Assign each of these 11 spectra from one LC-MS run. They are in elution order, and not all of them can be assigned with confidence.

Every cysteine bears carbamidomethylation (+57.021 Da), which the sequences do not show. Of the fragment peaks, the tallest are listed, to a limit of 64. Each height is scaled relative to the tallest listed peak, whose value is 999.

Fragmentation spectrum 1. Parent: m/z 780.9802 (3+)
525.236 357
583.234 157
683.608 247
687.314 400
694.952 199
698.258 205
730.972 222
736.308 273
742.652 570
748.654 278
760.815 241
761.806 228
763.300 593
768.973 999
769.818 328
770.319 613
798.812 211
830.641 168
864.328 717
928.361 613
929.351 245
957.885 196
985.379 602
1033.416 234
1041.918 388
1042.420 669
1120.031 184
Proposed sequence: EELNGAMEHTNSNESDSS[Phospho]PGR, probability 70%; else EELNGAMEHTNSNESDS[Phospho]SPGR, probability 20%
Annotation under the best match:
525.236	b5-H2O+
583.234	y5+
687.314	y7-H3PO4+
694.952	y19+++
698.258	y6+
769.818	b14-H2O++
770.319	b14-NH3++
798.812	y14++
864.328	y15++
928.361	y17++
957.885	b18-H3PO4++
985.379	y18++
1033.416	y19-NH3++
1041.918	y19++
1042.420	y19++ isotope

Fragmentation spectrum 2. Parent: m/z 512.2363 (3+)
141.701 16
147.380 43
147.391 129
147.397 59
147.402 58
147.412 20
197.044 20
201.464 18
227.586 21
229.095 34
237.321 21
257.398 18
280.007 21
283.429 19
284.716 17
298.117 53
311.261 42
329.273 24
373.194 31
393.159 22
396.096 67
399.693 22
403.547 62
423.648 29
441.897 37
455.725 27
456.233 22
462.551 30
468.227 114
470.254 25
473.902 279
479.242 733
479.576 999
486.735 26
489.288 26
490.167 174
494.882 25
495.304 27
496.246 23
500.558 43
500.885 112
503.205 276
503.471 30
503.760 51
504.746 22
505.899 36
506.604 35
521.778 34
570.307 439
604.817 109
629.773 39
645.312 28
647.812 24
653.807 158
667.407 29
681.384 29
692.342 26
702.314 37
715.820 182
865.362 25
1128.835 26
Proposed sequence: NNS[Phospho]PPTVGAFGHTR, probability 85%
Share of listed intensity explained: 39% | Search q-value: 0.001
Annotation:
229.095	b2+
298.117	b3-H3PO4+
373.194	y7++
396.096	b3+
470.254	y4+
479.576	precursor-H3PO4+++
521.778	y10++
570.307	y11++
604.817	y12-H3PO4++
653.807	y12++
692.342	b7-H3PO4+
702.314	y13-NH3++

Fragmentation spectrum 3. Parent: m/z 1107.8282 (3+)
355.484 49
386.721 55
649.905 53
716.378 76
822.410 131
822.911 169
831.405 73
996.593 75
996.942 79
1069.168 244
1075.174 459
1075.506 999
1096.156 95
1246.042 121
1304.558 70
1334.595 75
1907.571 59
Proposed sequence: HSSDINHLVTQGRES[Phospho]PEGSYTDDANQEVR, probability 40%
Annotation:
716.378	y6+
822.410	b15-H3PO4++
822.911	b15-H3PO4++ isotope
831.405	y7+
1075.174	precursor-H3PO4+++
1075.506	precursor-H3PO4+++ isotope
1246.042	b22++
1334.595	y23++

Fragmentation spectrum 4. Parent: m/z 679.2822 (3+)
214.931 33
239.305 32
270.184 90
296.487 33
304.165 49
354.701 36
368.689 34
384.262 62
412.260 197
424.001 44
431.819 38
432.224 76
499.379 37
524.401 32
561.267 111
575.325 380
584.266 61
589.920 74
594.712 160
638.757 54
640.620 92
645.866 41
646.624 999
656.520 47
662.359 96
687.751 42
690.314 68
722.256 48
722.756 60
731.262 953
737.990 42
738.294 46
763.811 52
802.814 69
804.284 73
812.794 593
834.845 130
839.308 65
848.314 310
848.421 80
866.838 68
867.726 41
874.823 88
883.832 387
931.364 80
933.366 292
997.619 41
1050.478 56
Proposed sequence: GLVAAYSGESDS[Phospho]EEEQER, probability 90%; else GLVAAYSGES[Phospho]DSEEEQER, probability 10%
Share of listed intensity explained: 85% | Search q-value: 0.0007
Annotation under the best match:
270.184	b3+
304.165	y2+
384.262	a5+
412.260	b5+
432.224	y3+
561.267	y4+
575.325	b6+
594.712	y9++
638.757	y11-H3PO4++
646.624	precursor-H3PO4+++
662.359	b7+
687.751	y11++
690.314	y5+
722.256	y12-H2O++
722.756	y12-H2O++ isotope
731.262	y12++
763.811	y13-H3PO4++
804.284	y13-NH3++
812.794	y13++
834.845	y15-H3PO4++
839.308	y14-H2O++
848.314	y14++
848.421	b9+
874.823	y15-H2O++
883.832	y15++
933.366	y16++
1050.478	b11+

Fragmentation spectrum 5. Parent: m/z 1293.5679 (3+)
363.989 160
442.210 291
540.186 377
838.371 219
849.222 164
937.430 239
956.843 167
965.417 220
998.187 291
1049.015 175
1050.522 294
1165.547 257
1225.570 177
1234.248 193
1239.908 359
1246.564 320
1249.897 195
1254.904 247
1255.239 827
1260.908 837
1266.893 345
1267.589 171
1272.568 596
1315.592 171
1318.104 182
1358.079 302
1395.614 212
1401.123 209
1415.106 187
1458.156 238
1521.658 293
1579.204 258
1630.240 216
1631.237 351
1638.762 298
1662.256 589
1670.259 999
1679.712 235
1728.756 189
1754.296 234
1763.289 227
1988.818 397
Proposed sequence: RT[Phospho]SDPSAAVNHVSSTTSLGENYEDDDLVNSDEVM[Oxidation]K, probability 65%; else RTS[Phospho]DPSAAVNHVSSTTSLGENYEDDDLVNSDEVM[Oxidation]K, probability 25%
Annotation under the best match:
442.210	b4-H3PO4+
540.186	b4+
838.371	y7+
937.430	y8+
965.417	b9+
1050.522	y9+
1165.547	y10+
1260.908	precursor-H3PO4+++
1315.592	b12+
1395.614	y12+
1630.240	b31-H3PO4++
1670.259	y31++

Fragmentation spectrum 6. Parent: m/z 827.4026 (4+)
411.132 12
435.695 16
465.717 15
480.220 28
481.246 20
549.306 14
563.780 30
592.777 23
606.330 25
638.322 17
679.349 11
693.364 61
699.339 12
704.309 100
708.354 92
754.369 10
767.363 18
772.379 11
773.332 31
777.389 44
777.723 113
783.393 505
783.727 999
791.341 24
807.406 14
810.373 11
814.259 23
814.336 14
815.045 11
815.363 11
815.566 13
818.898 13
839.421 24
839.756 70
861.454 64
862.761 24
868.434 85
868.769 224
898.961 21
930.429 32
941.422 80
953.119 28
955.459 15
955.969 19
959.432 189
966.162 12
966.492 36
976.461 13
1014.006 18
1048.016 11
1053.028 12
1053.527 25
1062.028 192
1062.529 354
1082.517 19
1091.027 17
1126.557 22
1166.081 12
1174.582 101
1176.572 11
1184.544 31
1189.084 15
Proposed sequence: TQT[Phospho]PPVSPAPQPTEERLPSSPVYEDAASFK, probability 60%; else T[Phospho]QTPPVSPAPQPTEERLPSSPVYEDAASFK, probability 25%
Annotation under the best match:
411.132	b3+
465.717	y8++
549.306	internal PPVSPA
563.780	y10++
606.330	b6-H3PO4+
638.322	y6+
693.364	b7-H3PO4+
699.339	y13++
704.309	b6+
708.354	y19+++
767.363	y7+
773.332	b7-H2O+
783.393	y21+++
783.727	y21+++ isotope
791.341	b7+
839.421	y23+++
839.756	y23+++ isotope
861.454	b9-H3PO4+
868.434	y24+++
868.769	y24+++ isotope
930.429	y8+
941.422	b9-H2O+
955.459	b17++
955.969	b17++ isotope
959.432	b9+
966.162	y27+++
966.492	y27+++ isotope
1053.028	y19-H2O++
1053.527	y19-H2O++ isotope
1062.028	y19++
1062.529	y19++ isotope
1082.517	b20-NH3++
1091.027	b20++
1126.557	y10+
1166.081	y21-NH3++
1174.582	y21++
1184.544	b11+
1189.084	b22++

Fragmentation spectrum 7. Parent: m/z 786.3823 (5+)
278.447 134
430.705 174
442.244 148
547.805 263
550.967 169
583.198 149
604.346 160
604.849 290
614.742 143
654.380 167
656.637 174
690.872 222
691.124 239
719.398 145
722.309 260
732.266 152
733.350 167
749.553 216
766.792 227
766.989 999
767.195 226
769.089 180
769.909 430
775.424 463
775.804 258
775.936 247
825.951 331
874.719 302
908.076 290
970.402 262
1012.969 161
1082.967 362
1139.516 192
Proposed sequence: YRYQDEDT[Phospho]PPQEHISPQITNEVIGPELVHVSEK, probability 30%; else YRYQDEDTPPQEHIS[Phospho]PQITNEVIGPELVHVSEK, probability 20%
Annotation under the best match:
547.805	y10++
550.967	y15+++
604.346	y11++
722.309	b17+++
766.792	precursor-H3PO4^5
766.989	precursor-H3PO4^5 isotope
767.195	precursor-H3PO4^5 2nd isotope
775.424	y14++
825.951	y15++
874.719	b21+++
970.402	b7+
1082.967	b17++
1139.516	b18++

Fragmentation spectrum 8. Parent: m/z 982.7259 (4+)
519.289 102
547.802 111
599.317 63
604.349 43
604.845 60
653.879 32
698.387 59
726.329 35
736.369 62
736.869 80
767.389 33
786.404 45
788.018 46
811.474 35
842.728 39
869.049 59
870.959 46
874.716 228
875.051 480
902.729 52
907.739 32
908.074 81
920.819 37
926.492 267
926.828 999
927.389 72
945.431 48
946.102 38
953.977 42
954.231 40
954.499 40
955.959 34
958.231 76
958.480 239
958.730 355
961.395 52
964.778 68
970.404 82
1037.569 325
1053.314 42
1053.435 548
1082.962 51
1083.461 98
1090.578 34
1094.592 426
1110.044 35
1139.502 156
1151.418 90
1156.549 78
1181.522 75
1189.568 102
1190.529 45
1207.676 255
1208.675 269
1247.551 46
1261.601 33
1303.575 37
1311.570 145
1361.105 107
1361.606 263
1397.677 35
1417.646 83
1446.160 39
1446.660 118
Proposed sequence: YRYQDEDT[Phospho]PPQEHISPQITNEVIGPELVHVSEK, probability 80%; else YRYQDEDTPPQEHIS[Phospho]PQITNEVIGPELVHVSEK, probability 5%
Annotation under the best match:
519.289	y9++
547.802	y10++
599.317	y5+
653.879	y12++
698.387	y6+
726.329	b5+
811.474	y7+
874.716	b21+++
875.051	b21+++ isotope
907.739	b22+++
908.074	b22+++ isotope
926.492	y25+++
945.431	b23+++
958.231	precursor-H3PO4++++
958.480	precursor-H3PO4++++ isotope
958.730	precursor-H3PO4++++ 2nd isotope
961.395	b15-H2O++
970.404	b7+
1037.569	y9+
1053.435	b8-H3PO4+
1082.962	b17++
1083.461	b17++ isotope
1094.592	y10+
1139.502	b18++
1151.418	b8+
1181.522	b19-NH3++
1207.676	y11+
1208.675	y11+ isotope
1247.551	b10-H3PO4+
1311.570	b21++
1361.105	b22++
1361.606	b22++ isotope
1417.646	b23++
1446.160	b24++
1446.660	b24++ isotope

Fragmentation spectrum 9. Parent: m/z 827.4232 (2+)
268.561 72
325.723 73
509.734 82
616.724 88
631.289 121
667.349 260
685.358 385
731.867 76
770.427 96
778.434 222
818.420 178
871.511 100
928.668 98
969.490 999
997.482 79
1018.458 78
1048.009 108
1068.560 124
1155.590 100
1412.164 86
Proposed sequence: LEQQSVPAAVFGS[Phospho]LK, probability 90%
Share of listed intensity explained: 73% | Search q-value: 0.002
Annotation:
631.289	y5+
667.349	b6-H2O+
685.358	b6+
778.434	precursor-H3PO4++
818.420	precursor-H2O++
871.511	y9-H3PO4+
969.490	y9+
1068.560	y10+
1155.590	y11+

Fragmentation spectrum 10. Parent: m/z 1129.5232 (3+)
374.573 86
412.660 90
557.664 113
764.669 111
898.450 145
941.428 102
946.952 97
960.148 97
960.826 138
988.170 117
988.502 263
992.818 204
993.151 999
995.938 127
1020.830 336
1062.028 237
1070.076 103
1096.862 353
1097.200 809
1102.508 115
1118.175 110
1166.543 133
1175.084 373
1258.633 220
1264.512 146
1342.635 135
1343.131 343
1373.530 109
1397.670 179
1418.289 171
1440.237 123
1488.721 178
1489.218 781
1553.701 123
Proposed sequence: TQT[Phospho]PPVS[Phospho]PAPQPTEERLPSSPVYEDAASFK, probability 35%; else T[Phospho]QTPPVS[Phospho]PAPQPTEERLPSSPVYEDAASFK, probability 20%
Annotation under the best match:
898.450	y16++
941.428	b9-H3PO4+
992.818	y27+++
1062.028	y19++
1096.862	precursor-H3PO4+++
1097.200	precursor-H3PO4+++ isotope
1166.543	b11-H3PO4+
1258.633	y23++
1264.512	b11+
1397.670	y13+
1488.721	y27++

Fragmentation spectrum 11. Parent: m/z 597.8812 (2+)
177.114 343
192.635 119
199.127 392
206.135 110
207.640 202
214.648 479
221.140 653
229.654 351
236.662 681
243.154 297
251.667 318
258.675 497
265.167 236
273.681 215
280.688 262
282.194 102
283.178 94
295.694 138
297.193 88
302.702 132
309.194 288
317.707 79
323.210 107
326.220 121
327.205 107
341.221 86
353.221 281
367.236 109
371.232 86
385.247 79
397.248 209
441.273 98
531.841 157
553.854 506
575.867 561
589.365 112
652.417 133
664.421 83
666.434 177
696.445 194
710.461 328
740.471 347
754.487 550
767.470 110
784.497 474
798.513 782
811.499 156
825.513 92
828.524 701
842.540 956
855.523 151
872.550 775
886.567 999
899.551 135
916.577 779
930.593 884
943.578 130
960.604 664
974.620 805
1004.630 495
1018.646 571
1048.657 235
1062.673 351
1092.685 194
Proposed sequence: no peptide assigned

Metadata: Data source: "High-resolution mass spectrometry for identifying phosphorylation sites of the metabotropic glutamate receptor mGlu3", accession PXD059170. Species sampled: Homo sapiens. The study determined cryo-EM structures of the metabotropic glutamate receptor mGlu3 bound to beta-arrestin 1 and used mass spectrometry to confirm the receptor phosphorylation sites introduced by GRK2. A single purified mGlu3-beta-arrestin1-scFv30 complex from co-transfected HEK293F cells was digested, phosphopeptide-enriched and analysed. Experimental condition: strain: HEK293F; material: purified mGlu3-beta-arrestin1-scFv30 protein complex; genotype: co-expression of FLAG-mGlu3, beta-arrestin1-scFv30 and GRK2; medium: SMM293-TII expression medium; time: 48 h post-transfection; extract: Fe-NTA phosphopeptide enrichment of tryptic digest. The digest was prepared with trypsin. Peptides were fragmented with CID and the spectra were recorded on Orbitrap Fusion.